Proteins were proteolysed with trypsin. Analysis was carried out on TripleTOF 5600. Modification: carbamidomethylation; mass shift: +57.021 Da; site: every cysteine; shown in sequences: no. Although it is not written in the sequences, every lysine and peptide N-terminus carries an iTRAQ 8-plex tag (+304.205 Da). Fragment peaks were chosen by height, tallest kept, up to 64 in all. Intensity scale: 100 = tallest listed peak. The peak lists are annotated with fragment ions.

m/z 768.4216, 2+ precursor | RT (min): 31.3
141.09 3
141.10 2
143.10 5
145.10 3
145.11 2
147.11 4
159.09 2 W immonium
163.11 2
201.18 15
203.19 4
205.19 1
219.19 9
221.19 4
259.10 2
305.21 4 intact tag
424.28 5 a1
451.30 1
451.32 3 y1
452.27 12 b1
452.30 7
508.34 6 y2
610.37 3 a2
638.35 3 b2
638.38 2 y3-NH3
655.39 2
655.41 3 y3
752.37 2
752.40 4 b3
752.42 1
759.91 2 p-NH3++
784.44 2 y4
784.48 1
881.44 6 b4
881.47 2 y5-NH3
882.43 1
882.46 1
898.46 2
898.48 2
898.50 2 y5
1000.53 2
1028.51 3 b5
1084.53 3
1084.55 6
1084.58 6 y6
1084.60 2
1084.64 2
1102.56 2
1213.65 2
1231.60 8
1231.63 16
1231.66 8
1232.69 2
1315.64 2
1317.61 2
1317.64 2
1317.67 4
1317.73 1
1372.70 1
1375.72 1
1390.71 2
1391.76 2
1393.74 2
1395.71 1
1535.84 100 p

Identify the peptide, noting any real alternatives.
#1 FWNEFGK (very strong, 99%)

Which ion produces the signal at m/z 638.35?
The peak at m/z 638.35 is b2: the first 2 residues (FW), charge 1+.